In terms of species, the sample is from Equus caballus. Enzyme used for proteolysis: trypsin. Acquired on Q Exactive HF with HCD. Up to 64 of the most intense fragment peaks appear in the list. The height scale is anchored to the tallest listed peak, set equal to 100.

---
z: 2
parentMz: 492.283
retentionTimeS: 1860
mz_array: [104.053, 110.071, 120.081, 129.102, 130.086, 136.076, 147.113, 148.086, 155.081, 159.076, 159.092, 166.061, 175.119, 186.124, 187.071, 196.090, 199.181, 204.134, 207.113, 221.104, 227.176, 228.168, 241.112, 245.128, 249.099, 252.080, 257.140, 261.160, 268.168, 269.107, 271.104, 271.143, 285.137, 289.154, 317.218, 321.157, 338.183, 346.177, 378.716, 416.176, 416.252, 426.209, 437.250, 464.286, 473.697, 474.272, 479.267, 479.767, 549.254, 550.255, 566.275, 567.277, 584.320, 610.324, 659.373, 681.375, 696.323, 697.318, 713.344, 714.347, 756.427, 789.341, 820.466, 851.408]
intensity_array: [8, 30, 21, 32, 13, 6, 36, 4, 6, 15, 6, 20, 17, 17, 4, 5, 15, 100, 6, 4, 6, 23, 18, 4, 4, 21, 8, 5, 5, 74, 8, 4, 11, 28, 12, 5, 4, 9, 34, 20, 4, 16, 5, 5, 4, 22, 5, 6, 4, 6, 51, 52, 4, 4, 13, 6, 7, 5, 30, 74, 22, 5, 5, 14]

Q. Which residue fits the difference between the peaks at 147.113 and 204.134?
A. The residue matching the gap of 57.021 is glycine (G), residue mass 57.021.

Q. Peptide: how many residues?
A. 9 residues long.

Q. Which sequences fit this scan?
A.
* KGRHMGIGK (probable)

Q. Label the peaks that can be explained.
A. imm. M 104.05; imm. H 110.07; y1-H2O 129.10; y1-NH3 130.09; y1 147.11; b2 186.12; y2 204.13; y3 317.22; b5 610.32

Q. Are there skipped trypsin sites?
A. The sequence shows 2: after K1 and R3.

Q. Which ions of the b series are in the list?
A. b2 and b5.

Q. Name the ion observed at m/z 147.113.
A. m/z 147.113, ion y1, the last residue (K), charge 1+.

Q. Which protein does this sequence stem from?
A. Ribosomal protein L19 (RPL19, A0A9L0T8M5), residues 145 to 153 (shared; other genes: 3).